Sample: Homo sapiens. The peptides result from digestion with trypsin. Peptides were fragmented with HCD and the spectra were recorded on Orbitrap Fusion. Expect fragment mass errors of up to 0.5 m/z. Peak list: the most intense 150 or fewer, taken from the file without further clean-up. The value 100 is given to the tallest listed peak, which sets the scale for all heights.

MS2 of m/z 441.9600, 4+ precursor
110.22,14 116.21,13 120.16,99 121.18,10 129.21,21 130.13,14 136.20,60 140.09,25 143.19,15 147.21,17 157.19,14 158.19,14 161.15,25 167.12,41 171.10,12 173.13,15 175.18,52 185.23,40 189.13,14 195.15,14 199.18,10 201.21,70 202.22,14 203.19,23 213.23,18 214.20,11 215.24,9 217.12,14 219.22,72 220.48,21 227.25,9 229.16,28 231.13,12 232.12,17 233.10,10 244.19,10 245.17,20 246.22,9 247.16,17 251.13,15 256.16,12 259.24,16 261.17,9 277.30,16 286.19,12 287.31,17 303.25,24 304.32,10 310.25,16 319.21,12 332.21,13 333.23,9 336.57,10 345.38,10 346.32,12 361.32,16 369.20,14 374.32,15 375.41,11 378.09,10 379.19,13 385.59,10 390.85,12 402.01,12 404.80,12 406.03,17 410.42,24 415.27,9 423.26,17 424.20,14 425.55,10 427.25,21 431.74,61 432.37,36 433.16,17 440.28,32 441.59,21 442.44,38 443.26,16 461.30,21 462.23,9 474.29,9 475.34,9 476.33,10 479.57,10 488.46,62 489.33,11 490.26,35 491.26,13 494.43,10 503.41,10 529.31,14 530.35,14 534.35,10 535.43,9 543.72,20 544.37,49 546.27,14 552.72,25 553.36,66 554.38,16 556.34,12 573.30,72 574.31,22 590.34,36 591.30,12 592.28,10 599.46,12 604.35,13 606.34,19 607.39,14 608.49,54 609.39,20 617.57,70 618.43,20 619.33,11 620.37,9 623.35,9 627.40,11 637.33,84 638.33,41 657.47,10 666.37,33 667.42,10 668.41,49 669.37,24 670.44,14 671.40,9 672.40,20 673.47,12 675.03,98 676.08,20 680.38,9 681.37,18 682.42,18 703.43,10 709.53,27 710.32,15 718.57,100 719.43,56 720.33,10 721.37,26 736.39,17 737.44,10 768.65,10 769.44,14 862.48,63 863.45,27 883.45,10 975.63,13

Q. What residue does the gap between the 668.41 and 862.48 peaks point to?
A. The interval measures 194.07 and matches histidine (H) with carbamidomethylation, residue mass 194.08.

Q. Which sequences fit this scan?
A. VETSDEEIH(cam)DLHQR (0.90)

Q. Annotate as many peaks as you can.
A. 110.22 immonium H | 175.18 y1 | 201.21 a2 | 229.16 b2 | 303.25 y2 | 488.46 y7^2 | 553.36 y4 | 554.38 y4 M+1 | 617.57 y9^2 | 668.41 y5 | 669.37 y5 M+1 | 675.03 y10^2 | 718.57 y11^2 | 862.48 y6 | 863.45 y6 M+1 | 975.63 y7